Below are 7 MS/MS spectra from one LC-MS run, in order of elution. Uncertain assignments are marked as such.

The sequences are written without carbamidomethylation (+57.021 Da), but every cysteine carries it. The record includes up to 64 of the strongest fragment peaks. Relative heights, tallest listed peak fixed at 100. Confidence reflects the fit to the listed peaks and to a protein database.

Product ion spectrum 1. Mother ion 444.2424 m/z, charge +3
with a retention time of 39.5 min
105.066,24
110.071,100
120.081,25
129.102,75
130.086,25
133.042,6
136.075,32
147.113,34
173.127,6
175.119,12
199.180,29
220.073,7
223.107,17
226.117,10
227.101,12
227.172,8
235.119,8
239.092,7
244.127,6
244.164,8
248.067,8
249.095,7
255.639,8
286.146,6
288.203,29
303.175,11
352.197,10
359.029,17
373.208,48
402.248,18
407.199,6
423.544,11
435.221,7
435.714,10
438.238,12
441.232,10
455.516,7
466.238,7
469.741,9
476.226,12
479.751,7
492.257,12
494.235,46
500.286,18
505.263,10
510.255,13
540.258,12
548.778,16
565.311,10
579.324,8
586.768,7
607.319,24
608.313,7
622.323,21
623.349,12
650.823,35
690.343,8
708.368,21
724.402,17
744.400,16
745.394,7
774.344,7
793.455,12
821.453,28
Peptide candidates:
1) RYSSLTLHPEK [99%]
Mods: none | Chemical formula: C59H95N17O18 | Mass error: +1.0 ppm
Peak annotations: 110.071 = H immonium; 129.102 = y1-18; 130.086 = y1-17; 136.075 = Y immonium; 147.113 = y1; 227.101 = internal PE; 235.119 = internal HP; 255.639 = y4(2+); 303.175 = y5-18(2+); 352.197 = internal TLH; 373.208 = y3; 407.199 = b3; 438.238 = precursor-18(3+); 466.238 = a4; 476.226 = b4-18; 479.751 = b8(2+); 492.257 = y4-18; 494.235 = b4; 579.324 = a5; 607.319 = b5; 623.349 = y5; 708.368 = b6; 724.402 = y6; 793.455 = a7; 821.453 = b7

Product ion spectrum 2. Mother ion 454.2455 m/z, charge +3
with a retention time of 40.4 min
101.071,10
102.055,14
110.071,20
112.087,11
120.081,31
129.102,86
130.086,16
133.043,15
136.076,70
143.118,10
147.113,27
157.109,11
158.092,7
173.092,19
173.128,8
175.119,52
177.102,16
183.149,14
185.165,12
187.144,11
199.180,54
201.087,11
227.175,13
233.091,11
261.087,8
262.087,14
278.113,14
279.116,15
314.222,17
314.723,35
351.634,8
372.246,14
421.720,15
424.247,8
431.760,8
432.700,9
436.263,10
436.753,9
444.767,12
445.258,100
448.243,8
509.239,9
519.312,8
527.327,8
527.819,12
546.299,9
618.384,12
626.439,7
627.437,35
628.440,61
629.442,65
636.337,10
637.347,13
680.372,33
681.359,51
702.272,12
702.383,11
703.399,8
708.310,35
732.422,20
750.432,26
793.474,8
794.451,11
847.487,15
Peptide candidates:
1) CEQIKAQIAATK [60%]
2) something else [40%]
Peak annotations: 101.071 = Q immonium; 102.055 = E immonium; 129.102 = y1-18; 130.086 = y1-17; 133.043 = a1; 147.113 = y1; 262.087 = a2; 448.243 = precursor-18(3+); 527.327 = y10-18(2+); 527.819 = y10-17(2+)

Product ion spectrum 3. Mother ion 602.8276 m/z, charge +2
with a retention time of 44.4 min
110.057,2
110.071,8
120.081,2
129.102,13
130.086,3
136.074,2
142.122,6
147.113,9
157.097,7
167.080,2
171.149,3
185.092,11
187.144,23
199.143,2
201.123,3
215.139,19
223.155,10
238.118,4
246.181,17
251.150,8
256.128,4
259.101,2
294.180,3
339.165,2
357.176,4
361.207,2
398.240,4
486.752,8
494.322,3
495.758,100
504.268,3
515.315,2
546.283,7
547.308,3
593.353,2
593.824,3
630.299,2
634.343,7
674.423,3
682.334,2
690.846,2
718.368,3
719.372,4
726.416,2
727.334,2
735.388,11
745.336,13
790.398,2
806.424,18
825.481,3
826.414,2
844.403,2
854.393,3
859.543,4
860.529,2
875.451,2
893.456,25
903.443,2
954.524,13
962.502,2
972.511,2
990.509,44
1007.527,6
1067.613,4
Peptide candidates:
1) ITPSATSSVDVK [90%]
Mods: none | Chemical formula: C51H89N13O20 | Mass error: +4.9 ppm
Peak annotations: 129.102 = y1-18; 130.086 = y1-17; 147.113 = y1; 157.097 = internal PS-28; 167.080 = internal PS-18; 185.092 = internal PS; 187.144 = a2; 215.139 = b2; 238.118 = internal PSA-18; 246.181 = y2; 256.128 = internal PSA; 294.180 = b3-18; 357.176 = internal TPSA; 361.207 = y3; 486.752 = y10-18(2+); 495.758 = y10(2+); 546.283 = y11(2+); 547.308 = y5; 593.824 = precursor-18(2+); 634.343 = y6; 718.368 = y7-17; 735.388 = y7; 806.424 = y8; 875.451 = y9-18; 893.456 = y9; 990.509 = y10
Probably mixed in: HIEVITNPGPK, charge 2, m/z 602.84; its peaks: 251.150 = b2; 398.240 = y4; 726.416 = y7; 825.481 = y8; 954.524 = y9; 1067.613 = y10

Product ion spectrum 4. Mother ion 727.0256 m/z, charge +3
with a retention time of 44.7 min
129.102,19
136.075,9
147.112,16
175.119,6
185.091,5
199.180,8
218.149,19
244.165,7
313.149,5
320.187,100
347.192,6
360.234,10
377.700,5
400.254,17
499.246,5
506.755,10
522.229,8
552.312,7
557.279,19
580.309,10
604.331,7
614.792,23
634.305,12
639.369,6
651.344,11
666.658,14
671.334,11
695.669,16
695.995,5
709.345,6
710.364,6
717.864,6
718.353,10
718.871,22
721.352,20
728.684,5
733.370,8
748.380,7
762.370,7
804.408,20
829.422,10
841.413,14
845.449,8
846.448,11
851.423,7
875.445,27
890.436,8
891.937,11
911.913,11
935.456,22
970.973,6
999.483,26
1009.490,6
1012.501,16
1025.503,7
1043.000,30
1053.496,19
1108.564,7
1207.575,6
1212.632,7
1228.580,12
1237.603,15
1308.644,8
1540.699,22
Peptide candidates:
1) RSYDVAPHALAEDDPRNPR [90%]
Mods: none | Chemical formula: C92H143N31O31 | Mass error: -0.8 ppm
Peak annotations: 136.075 = Y immonium; 175.119 = y1; 320.187 = y5(2+); 377.700 = y6(2+); 499.246 = b9(2+); 522.229 = b4; 639.369 = y5; 721.352 = precursor-17(3+); 829.422 = y15(2+); 1540.699 = b14
Probably mixed in: LLDTHAAEGTVEAK, charge 2, m/z 727.88; its peaks: 147.112 = y1; 218.149 = y2; 347.192 = y3; 580.309 = b5; 604.331 = y6; 651.344 = b6; 733.370 = y7; 804.408 = y8; 851.423 = b8; 875.445 = y9; 1009.490 = b10; 1012.501 = y10; 1108.564 = b11; 1228.580 = y12; 1237.603 = b12; 1308.644 = b13

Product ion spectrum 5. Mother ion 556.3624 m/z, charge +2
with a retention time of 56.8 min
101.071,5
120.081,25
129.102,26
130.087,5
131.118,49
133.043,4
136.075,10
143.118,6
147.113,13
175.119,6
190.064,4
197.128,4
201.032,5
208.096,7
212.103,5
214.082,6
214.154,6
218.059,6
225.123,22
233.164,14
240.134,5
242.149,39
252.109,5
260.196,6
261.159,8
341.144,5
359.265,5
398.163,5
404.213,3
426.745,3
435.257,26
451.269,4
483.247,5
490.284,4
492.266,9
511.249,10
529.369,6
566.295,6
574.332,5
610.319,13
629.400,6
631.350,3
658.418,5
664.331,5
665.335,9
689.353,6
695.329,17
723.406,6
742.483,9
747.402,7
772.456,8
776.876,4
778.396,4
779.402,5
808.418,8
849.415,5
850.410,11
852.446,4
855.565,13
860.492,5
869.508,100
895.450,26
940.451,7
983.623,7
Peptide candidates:
1) KQILAALNIK [90%]
Mods: none | Chemical formula: C51H94N14O13 | Mass error: -2.0 ppm
Peak annotations: 101.071 = Q immonium; 129.102 = y1-18; 130.087 = y1-17; 147.113 = y1; 240.134 = b2-17; 260.196 = y2; 629.400 = y6; 742.483 = y7; 855.565 = y8; 983.623 = y9
Probably mixed in: GCSIEDIYR, charge 2, m/z 556.75; its peaks: 175.119 = y1; 218.059 = b2; 451.269 = y3; 566.295 = y4; 808.418 = y6; 895.450 = y7

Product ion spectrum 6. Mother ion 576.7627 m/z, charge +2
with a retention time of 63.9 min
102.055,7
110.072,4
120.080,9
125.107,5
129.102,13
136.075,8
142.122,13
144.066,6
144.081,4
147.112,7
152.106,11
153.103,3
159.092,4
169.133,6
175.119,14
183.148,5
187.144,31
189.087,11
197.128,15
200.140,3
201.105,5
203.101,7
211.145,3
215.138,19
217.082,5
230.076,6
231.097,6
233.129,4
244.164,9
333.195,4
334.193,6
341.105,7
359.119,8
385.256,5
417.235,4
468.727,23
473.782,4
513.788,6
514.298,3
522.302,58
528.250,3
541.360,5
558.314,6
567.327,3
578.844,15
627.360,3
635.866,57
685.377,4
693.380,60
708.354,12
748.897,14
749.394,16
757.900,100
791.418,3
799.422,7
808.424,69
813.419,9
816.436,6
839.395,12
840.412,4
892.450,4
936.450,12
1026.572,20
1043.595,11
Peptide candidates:
1) DTPMDFTTPK [90%]
Mods: none | Chemical formula: C50H77N11O18S | Mass error: -5.2 ppm
Peak annotations: 120.080 = F immonium; 129.102 = y1-18; 147.112 = y1; 189.087 = a2; 217.082 = b2; 244.164 = y2; 468.727 = y8(2+); 708.354 = y6; 839.395 = y7; 936.450 = y8

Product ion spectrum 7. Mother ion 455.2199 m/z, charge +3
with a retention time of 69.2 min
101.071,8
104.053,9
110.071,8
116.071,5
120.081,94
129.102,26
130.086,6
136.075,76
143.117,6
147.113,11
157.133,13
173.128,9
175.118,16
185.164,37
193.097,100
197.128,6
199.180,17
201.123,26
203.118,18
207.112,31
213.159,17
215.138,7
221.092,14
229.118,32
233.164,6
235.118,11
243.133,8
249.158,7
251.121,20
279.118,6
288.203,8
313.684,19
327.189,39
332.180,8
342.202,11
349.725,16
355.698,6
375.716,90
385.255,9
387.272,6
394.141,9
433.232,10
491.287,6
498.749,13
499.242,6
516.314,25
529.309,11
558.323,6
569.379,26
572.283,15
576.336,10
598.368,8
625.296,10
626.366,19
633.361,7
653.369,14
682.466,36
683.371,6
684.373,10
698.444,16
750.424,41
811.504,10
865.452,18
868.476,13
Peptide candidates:
1) GYFMDPHEVLR [99%]
Mods: none | Chemical formula: C62H90N16O17S | Mass error: -0.9 ppm
Peak annotations: 104.053 = M immonium; 110.071 = H immonium; 120.081 = F immonium; 136.075 = Y immonium; 175.118 = y1; 185.164 = internal VL-28; 193.097 = a2; 201.123 = internal EV-28; 213.159 = internal VL; 221.092 = b2; 229.118 = internal EV; 235.118 = internal PH; 251.121 = internal FM-28; 279.118 = internal FM; 288.203 = y2; 327.189 = y5(2+); 342.202 = internal EVL; 375.716 = y6(2+); 387.272 = y3; 394.141 = internal FMD; 433.232 = y7(2+); 498.749 = y8(2+); 516.314 = y4; 572.283 = y9(2+); 653.369 = y5; 750.424 = y6; 865.452 = y7

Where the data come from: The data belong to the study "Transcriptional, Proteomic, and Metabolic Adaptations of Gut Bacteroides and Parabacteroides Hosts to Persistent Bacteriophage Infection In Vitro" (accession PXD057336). Digestion was done with trypsin. The mass spectrometer used was Orbitrap Exploris 480, with HCD as the fragmentation method.